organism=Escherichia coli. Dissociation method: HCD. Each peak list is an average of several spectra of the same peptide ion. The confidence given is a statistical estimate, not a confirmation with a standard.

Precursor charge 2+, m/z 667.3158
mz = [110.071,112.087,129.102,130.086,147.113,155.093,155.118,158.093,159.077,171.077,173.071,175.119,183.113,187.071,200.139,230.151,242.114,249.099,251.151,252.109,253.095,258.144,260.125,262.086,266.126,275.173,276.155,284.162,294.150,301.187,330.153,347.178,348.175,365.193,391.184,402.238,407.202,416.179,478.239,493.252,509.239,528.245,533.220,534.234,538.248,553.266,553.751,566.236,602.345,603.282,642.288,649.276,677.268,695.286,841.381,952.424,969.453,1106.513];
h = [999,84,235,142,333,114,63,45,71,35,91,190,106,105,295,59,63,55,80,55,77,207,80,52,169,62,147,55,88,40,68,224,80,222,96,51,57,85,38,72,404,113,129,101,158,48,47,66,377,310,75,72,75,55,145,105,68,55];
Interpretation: NLHQAQNHDEK
Assignment confidence: 0.99
Modifications: none | Formula: C54H84N20O20 | Backbone bonds with an ion: 8 of 10 | Species: Escherichia coli
Labelled peaks:
* 110.071 = immonium H
* 147.113 = y1
* 200.139 = a2
* 129.102 = y1-H2O
* 347.178 = b3-H2O
* 365.193 = b3
* 258.144 = y2-H2O
* 266.126 = HQ internal
* 276.155 = y2
* 841.381 = y7
* 130.086 = y1-NH3
* 528.245 = y4
* 952.424 = y8-NH3
* 391.184 = y3
* 348.175 = b3-NH3
* 251.151 = LH internal
* 253.095 = HD internal
* 642.288 = y5
* 493.252 = b4
* 969.453 = y8
* 1106.513 = y9
* 252.109 = NH internal
* 553.751 = y9²⁺